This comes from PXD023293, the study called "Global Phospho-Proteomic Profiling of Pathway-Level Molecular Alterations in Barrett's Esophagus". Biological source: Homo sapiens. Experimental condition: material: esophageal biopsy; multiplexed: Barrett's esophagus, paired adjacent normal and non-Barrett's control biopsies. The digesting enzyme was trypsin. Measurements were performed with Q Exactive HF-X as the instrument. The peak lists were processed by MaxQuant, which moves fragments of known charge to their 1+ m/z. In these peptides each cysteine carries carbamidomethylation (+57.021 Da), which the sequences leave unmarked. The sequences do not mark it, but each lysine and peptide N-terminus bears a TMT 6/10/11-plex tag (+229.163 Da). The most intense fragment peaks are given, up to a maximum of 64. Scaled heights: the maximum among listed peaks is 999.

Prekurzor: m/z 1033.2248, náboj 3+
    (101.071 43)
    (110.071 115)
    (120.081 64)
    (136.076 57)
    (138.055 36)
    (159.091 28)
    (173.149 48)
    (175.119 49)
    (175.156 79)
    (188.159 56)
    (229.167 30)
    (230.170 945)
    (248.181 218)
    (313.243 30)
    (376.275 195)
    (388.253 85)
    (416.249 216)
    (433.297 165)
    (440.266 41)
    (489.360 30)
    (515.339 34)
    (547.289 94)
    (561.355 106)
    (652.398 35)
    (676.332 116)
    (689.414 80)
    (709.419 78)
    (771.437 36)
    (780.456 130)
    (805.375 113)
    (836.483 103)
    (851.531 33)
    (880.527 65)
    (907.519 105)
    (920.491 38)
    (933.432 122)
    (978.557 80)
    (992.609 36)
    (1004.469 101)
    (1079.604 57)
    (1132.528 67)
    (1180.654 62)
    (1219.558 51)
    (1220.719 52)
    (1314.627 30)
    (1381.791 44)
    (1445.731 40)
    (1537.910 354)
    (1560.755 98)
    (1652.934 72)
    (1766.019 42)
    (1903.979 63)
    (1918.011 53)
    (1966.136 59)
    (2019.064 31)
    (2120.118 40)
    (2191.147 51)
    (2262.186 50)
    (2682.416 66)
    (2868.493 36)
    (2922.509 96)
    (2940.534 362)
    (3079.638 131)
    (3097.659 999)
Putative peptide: WMEEQAQSLIDKTTAAFQQGK
Conf.: 99%
Lower-ranked matches: -
Elemental formula: C129[13C]12H224N31[15N]3O41S
Monoisotopic mass: 3096.6523 Da
Precursor error: +0.1 ppm
Intensity explained: 71%
Bond coverage: 20 of 20
From protein: U1 small nuclear ribonucleoprotein C (SNRPC, P09234)
Position in protein: 41-61
Neutral mass: 3096.653 Da
Order not shown by the fragments: none
Peak identities:
    (101.071 43) (Q immonium)
    (110.071 115) (n/a)
    (120.081 64) (F immonium)
    (136.076 57) (n/a)
    (138.055 36) (n/a)
    (159.091 28) (W immonium)
    (173.149 48) (n/a)
    (175.119 49) (n/a)
    (175.156 79) (n/a)
    (188.159 56) (n/a)
    (229.167 30) (n/a)
    (230.170 945) (cleaved tag)
    (248.181 218) (n/a)
    (313.243 30) (n/a)
    (376.275 195) (y1)
    (388.253 85) (a1)
    (416.249 216) (b1)
    (433.297 165) (y2)
    (440.266 41) (n/a)
    (489.360 30) (n/a)
    (515.339 34) (n/a)
    (547.289 94) (b2)
    (561.355 106) (y3)
    (652.398 35) (n/a)
    (676.332 116) (b3)
    (689.414 80) (y4)
    (709.419 78) (n/a)
    (771.437 36) (n/a)
    (780.456 130) (n/a)
    (805.375 113) (b4)
    (836.483 103) (y5)
    (851.531 33) (n/a)
    (880.527 65) (n/a)
    (907.519 105) (y6)
    (920.491 38) (n/a)
    (933.432 122) (b5)
    (978.557 80) (y7)
    (992.609 36) (n/a)
    (1004.469 101) (b6)
    (1079.604 57) (y8)
    (1132.528 67) (b7)
    (1180.654 62) (y9)
    (1219.558 51) (b8)
    (1220.719 52) (n/a)
    (1314.627 30) (b9-H2O)
    (1381.791 44) (n/a)
    (1445.731 40) (b10)
    (1537.910 354) (y10)
    (1560.755 98) (b11)
    (1652.934 72) (y11)
    (1766.019 42) (y12)
    (1903.979 63) (n/a)
    (1918.011 53) (b12)
    (1966.136 59) (y14)
    (2019.064 31) (b13)
    (2120.118 40) (b14)
    (2191.147 51) (b15)
    (2262.186 50) (b16)
    (2682.416 66) (y20)
    (2868.493 36) (n/a)
    (2922.509 96) (n/a)
    (2940.534 362) (n/a)
    (3079.638 131) (n/a)
    (3097.659 999) (prec)